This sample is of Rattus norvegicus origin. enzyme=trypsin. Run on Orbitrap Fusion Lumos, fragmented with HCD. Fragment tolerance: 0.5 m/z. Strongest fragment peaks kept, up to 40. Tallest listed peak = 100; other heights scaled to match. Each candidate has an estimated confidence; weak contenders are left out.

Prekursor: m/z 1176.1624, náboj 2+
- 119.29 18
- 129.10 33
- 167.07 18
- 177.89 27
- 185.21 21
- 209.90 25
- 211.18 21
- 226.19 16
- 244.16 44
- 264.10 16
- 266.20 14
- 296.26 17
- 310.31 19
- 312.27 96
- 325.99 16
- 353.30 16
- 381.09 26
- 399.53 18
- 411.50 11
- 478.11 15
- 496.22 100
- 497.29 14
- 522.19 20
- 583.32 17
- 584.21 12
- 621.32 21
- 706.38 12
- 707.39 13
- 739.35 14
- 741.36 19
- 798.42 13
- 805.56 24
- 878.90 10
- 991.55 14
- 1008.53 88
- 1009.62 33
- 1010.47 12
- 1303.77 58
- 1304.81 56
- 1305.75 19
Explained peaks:
ion	m/z
y10	1008.53
y13	1303.77
y13 iso1	1304.81
b2	244.16
a1	129.10
y10 iso1	1009.62
y7	741.36
b2-H2O	226.19
b7	739.35
y10-NH3	991.55
y8	798.42
Peptide call: [+57.0215]-VSPSPVDPIVPVVPIGPPPAGFR
How sure: 35%
Next best: anything else (prob. 65%)